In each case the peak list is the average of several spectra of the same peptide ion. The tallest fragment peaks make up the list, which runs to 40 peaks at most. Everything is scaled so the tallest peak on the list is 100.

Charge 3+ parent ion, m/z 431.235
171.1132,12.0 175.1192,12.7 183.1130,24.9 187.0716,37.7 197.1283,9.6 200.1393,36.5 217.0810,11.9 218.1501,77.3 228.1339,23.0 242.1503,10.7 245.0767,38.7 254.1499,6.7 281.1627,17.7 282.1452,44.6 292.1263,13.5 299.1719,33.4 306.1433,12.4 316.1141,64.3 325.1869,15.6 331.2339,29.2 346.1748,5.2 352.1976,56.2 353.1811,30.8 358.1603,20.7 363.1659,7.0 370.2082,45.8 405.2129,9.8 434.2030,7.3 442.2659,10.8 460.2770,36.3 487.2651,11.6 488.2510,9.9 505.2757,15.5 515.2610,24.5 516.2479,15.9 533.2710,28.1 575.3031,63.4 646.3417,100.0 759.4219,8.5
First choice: QVAAYLADEIAK
Confidence in the match: near certain, 99%
Not ruled out: nothing close
PTMs: none
Chemical formula: C58H94N14O19
Calculated monoisotopic mass: 1290.6820 Da
Intensity explained: 88%
Cleavages seen: 8 of 11
Ions assigned: {"171.1132": "internal-VA", "187.0716": "internal-AD", "200.1393": "a2", "217.0810": "internal-DE-CO", "218.1501": "y2", "228.1339": "b2", "242.1503": "internal-VAA", "245.0767": "internal-DE", "281.1627": "b3-H2O", "282.1452": "b3-NH3", "299.1719": "b3", "306.1433": "internal-AAY", "316.1141": "internal-ADE", "331.2339": "y3", "352.1976": "b4-H2O", "353.1811": "b4-NH3", "358.1603": "internal-DEI", "370.2082": "b4", "405.2129": "internal-VAAY", "442.2659": "y4-H2O", "460.2770": "y4", "505.2757": "a5", "515.2610": "b5-H2O", "516.2479": "b5-NH3", "533.2710": "b5", "575.3031": "y5", "646.3417": "prec^2", "759.4219": "y7"}

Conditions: Source species: Escherichia coli. Fragmentation mode: HCD.